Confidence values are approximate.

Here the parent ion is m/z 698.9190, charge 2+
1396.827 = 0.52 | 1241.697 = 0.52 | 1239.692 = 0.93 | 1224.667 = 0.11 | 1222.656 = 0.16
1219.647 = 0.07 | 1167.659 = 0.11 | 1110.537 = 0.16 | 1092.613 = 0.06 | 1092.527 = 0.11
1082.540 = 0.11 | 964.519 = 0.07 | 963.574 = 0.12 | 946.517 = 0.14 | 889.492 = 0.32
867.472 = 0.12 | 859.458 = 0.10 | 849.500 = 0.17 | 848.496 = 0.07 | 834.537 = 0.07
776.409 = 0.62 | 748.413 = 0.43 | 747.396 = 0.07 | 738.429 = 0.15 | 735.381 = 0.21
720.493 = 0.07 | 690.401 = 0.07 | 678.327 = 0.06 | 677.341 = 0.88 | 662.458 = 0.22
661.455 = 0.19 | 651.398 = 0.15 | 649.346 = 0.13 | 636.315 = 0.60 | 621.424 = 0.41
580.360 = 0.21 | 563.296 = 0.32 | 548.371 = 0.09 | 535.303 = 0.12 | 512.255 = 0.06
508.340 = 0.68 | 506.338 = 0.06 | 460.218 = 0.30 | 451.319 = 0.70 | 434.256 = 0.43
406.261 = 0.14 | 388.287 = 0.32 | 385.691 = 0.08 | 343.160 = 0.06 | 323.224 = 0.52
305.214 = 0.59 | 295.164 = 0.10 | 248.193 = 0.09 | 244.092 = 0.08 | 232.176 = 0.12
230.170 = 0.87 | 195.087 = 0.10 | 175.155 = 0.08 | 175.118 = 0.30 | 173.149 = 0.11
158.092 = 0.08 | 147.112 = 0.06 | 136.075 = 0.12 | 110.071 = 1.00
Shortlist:
* [+304.2071]-EENVLGK[+304.2071] | 99%
Modified residues: a TMTpro tag on the N-terminus and a TMTpro tag on K7
Precursor error: +1.1 ppm
Intensity explained: 42%
Bond coverage: 6 of 6
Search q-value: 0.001
Stretches of unproven order: none
Peak identities: 305.214: tag ion; 343.160: int ENV; 406.261: a1; 434.256: b1; 451.319: y1; 508.340: y2; 535.303: a2; 563.296: b2; 621.424: y3; 649.346: a3; 677.341: b3; 690.401: parent-17^2; 720.493: y4; 748.413: a4; 776.409: b4; 834.537: y5; 889.492: b5; 946.517: b6; 963.574: y6; 1396.827: parent

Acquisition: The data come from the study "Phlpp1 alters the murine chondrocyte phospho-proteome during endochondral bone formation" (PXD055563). The material is from Mus musculus. Sample details: material: chondrocytes; extract: total protein (unenriched); fraction: 11. Proteolysis: trypsin. The experiment used Orbitrap Fusion Lumos as its mass spectrometer.